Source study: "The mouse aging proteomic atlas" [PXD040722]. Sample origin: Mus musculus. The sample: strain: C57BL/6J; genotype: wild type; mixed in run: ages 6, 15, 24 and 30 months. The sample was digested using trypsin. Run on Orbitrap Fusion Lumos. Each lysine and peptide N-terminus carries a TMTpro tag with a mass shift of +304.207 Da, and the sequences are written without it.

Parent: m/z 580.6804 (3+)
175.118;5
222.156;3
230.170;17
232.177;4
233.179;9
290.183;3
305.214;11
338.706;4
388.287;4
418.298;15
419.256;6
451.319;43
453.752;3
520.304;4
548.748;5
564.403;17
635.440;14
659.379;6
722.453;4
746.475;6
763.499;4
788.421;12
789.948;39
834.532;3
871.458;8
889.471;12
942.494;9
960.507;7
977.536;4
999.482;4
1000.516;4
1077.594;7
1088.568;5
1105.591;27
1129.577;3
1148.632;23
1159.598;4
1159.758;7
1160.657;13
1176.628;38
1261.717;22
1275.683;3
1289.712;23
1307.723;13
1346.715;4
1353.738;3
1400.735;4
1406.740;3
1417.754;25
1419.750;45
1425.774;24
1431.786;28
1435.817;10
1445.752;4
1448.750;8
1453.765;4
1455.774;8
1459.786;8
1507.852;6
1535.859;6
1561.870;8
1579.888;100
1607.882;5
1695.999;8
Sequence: NTRETAQAIK, probability 99%
Chemical formula: C62[13C]14H132N18[15N]4O23 | Calculated mass: 1739.0187 Da | Mass error: +0.4 ppm | Explained intensity: 39% | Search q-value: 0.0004 | Source protein: Large ribosomal subunit protein uL22 (Rpl17, Q9CPR4) | Position in protein: 28-37 | Species: Mus musculus | Precursor neutral mass: 1739.019 Da
What each peak is: {"451.319": "y1", "564.403": "y2", "635.440": "y3", "763.499": "y4", "834.532": "y5", "419.256": "b1", "520.304": "b2", "338.706": "b3(2+)", "453.752": "b5(2+)", "977.536": "b6", "1105.591": "b7", "1176.628": "b8", "1289.712": "b9", "746.475": "y4-NH3", "659.379": "b3-NH3", "788.421": "b4-NH3", "889.471": "b5-NH3", "960.507": "b6-NH3", "1088.568": "b7-NH3", "1159.598": "b8-NH3", "1077.594": "a7", "1148.632": "a8", "1261.717": "a9", "305.214": "intact tag"}